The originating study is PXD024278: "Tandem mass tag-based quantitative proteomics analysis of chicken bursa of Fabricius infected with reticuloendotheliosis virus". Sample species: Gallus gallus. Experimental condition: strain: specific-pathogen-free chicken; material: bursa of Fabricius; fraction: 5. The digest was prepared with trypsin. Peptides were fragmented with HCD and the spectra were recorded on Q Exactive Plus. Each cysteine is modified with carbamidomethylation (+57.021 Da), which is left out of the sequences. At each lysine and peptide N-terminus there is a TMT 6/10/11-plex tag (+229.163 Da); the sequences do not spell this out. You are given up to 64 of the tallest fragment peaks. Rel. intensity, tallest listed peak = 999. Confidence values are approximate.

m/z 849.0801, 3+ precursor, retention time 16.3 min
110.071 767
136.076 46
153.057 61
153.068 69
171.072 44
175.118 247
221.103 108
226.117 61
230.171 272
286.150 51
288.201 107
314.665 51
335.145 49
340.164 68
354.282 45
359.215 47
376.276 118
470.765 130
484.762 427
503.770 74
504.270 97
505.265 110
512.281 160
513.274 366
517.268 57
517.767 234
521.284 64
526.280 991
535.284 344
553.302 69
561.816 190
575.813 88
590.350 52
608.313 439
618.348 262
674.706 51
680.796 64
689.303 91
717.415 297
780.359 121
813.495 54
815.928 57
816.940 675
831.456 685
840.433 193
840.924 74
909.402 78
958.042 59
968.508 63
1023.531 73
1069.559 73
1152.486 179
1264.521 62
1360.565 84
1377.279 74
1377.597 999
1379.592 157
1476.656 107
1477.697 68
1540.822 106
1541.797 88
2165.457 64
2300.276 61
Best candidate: SMGLVNHTVPQNEEGDAAYQR
Certainty: secure
Runners-up: nothing close
Modifications: only the fixed ones; Formula: C104[13C]4H170N31[15N]O37S; Theoretical neutral mass: 2544.2230 Da; Precursor mass error: -1.8 ppm; Share of listed intensity explained: 63%; Neutral mass: 2544.218 Da; Order not shown by the fragments: S1-G3, P10-Q11, N12-E13, G15-D16, A17-Q20
Peak identities:
- 110.071: imm H
- 136.076: imm Y
- 175.118: y1
- 226.117: int PQ
- 230.171: cleaved tag
- 286.150: y2-17
- 484.762: b7(2+)
- 505.265: b3
- 526.280: b8-18(2+)
- 535.284: b8(2+)
- 575.813: b9-18(2+)
- 590.350: a4
- 608.313: y5
- 618.348: b4
- 680.796: y12-17(2+)
- 689.303: y12(2+)
- 717.415: b5
- 780.359: y7
- 831.456: b6
- 909.402: y8
- 968.508: b7
- 1069.559: b8
- 1152.486: y10
- 1360.565: y12-17
- 1377.597: y12
- 1476.656: y13